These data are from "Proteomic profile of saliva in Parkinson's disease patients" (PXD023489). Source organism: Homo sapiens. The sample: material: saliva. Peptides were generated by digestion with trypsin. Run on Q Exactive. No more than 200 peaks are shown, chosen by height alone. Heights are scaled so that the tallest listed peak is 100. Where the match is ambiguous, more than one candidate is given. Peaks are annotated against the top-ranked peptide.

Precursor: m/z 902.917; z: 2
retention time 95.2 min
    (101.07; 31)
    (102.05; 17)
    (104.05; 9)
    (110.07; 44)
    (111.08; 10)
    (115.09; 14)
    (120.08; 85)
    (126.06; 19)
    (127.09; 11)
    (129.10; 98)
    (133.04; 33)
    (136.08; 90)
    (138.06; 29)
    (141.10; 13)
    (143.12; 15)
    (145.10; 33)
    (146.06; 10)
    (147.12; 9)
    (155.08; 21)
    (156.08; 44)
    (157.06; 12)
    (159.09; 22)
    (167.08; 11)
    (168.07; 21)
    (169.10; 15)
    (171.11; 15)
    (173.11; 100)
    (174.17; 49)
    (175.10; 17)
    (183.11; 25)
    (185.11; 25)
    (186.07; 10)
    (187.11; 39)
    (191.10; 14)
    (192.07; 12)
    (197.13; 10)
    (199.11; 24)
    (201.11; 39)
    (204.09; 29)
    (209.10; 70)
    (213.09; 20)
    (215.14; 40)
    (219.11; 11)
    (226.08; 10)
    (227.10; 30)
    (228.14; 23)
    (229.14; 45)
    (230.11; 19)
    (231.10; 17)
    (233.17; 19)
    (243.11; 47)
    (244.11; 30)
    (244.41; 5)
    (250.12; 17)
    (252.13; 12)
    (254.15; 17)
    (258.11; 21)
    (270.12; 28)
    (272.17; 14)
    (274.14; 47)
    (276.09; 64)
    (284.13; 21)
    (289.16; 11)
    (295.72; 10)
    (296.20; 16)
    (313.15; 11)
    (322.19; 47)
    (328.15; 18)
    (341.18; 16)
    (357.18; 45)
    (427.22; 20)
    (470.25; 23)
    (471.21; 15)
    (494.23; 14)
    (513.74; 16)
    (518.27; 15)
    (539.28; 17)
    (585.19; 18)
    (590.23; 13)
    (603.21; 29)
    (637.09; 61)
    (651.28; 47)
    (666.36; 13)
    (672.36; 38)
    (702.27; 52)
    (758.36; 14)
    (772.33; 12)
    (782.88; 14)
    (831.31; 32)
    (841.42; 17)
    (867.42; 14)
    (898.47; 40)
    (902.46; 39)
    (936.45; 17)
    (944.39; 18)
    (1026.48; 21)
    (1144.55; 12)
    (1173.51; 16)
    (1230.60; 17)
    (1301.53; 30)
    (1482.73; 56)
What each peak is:
191.10,y(2) +AT
603.21,b(5)
702.27,b(6) +V
831.31,b(7) +E
944.39,b(8) +L
1301.53,b(11) +DNQ
102.05,y(1)-H2O
274.14,y(3)-H2O
585.19,b(5)-H2O
133.04,a(1)
101.07,immonium Q
Candidates: {"C[+57.0215]DPTEVELDNQIVTAT": 0.80}
Observed mass: 1803.819 Da